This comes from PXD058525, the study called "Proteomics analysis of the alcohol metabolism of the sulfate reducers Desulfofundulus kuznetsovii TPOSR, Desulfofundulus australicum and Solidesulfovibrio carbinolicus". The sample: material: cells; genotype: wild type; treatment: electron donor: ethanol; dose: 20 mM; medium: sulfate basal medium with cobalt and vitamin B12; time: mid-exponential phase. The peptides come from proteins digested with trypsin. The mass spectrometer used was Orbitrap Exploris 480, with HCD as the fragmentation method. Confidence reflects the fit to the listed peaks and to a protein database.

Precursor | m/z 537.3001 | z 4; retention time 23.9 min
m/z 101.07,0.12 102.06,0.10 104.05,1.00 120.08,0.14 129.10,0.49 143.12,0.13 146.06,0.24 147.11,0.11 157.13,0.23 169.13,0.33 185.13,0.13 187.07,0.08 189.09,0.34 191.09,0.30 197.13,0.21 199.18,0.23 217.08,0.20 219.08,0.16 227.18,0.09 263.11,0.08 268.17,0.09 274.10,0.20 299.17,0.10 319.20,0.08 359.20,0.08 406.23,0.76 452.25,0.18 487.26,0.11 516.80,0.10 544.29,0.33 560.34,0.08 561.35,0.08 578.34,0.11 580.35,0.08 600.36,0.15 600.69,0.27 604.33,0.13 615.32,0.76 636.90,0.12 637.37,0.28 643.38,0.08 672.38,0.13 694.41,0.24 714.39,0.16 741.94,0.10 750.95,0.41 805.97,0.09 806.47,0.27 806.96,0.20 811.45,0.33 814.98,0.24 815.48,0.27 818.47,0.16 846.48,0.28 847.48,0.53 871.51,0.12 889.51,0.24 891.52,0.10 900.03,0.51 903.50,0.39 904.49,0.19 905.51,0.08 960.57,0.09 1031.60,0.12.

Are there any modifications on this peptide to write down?
No modifications to list.

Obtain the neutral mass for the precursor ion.
The expression (m/z − 1.00728) × 4 evaluates to 2145.171 Da.

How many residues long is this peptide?
The peptide has 19 residues.

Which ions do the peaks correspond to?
[(101.07, "Q immonium"), (102.06, "E immonium"), (104.05, "M immonium"), (129.10, "y1-H2O"), (147.11, "y1"), (191.09, "a2"), (219.08, "b2"), (274.10, "int. SEG"), (299.17, "int. GLQ"), (319.20, "y3"), (452.25, "y8++"), (578.34, "y5"), (580.35, "y10++"), (600.36, "y16+++"), (600.69, "y16+++ isotope"), (636.90, "y11++"), (643.38, "y17+++"), (672.38, "y18+++"), (694.41, "y12++"), (741.94, "y13-H2O++"), (750.95, "y13++"), (805.97, "y14-H2O++"), (806.47, "y14-NH3++"), (814.98, "y14++"), (815.48, "y14++ isotope"), (871.51, "y15++"), (891.52, "y16-NH3++"), (900.03, "y16++"), (903.50, "y8"), (1031.60, "y9")]

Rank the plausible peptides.
MSEGLQLDLKKPLDKMTAK
Reliability: almost certain, 99%